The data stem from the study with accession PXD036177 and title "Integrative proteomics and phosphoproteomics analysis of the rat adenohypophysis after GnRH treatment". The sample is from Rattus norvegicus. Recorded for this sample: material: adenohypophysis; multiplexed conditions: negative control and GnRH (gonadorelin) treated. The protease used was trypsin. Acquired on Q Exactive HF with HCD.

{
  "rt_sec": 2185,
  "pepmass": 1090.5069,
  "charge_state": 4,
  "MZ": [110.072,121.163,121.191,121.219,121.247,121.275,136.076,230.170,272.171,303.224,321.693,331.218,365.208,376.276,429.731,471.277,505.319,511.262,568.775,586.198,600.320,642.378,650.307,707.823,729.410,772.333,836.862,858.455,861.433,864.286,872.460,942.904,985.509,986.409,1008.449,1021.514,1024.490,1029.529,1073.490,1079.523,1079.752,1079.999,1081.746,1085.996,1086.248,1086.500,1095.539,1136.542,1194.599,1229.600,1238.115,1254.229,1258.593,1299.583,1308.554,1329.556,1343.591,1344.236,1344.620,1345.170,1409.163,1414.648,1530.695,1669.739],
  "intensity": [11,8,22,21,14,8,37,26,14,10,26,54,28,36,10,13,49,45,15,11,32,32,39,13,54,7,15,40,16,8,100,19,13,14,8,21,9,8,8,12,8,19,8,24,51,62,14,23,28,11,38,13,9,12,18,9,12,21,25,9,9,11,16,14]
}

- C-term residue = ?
  Lysine (K).

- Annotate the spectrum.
  376.276 [y1 +K[TMT6plex]] | 505.319 [y2 +E] | 642.378 [y3 +H] | 321.693 [y3 2+] | 729.410 [y4 +S] | 365.208 [y4 2+] | 858.455 [y5 +E] | 429.731 [y5 2+] | 1021.514 [y6 +Y] | 511.262 [y6 2+] | 1136.542 [y7 +D] | 568.775 [y7 2+] | 650.307 [y8 2+ +Y] | 1414.648 [y9 +D] | 707.823 [y9 2+] | 772.333 [y10 2+ +E] | 836.862 [y11 2+ +E] | 942.904 [y13 2+ +PD] | 986.409 [y14 2+ +S] | 1308.554 [y20 2+] | 1343.591 [y30 3+] | 331.218 [b1 +[TMT6plex]-T] | 600.320 [b4 +PGD] | 861.433 [b6 +FN] | 1024.490 [b7 +Y] | 1095.539 [b8 +A] | 1258.593 [b9 +Y] | 872.460 [b11 2+ +QK[TMT6plex]] | 985.509 [b13 2+ +PE] | 1194.599 [b17 2+] | 1238.115 [b18 2+ +S] | 1530.695 [b23 2+] | 1669.739 [b25 2+ +YD] | 1229.600 [b18-NH3 2+] | 303.224 [a1] | 1085.996 [p-H2O 4+] | 1086.248 [p-NH3 4+] | 586.198 [int(PDEED)] | 110.072 [imm. H] | 136.076 [imm. Y] | 230.170 [cleaved tag] | 1086.500 [p-NH3 4+ 13C]

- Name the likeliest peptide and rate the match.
  [TMT6plex]-TPGDFNYAYQK[TMT6plex]PESTTESPDEEDYDYESHEK[TMT6plex]
Estimated probability: 0.99
Also possible: none in contention

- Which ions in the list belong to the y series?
  y1, y2, y3, y4, y5, y6, y7, y8, y9, y10, y11, y13, y14, y20 and y30.

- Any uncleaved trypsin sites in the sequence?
  None present.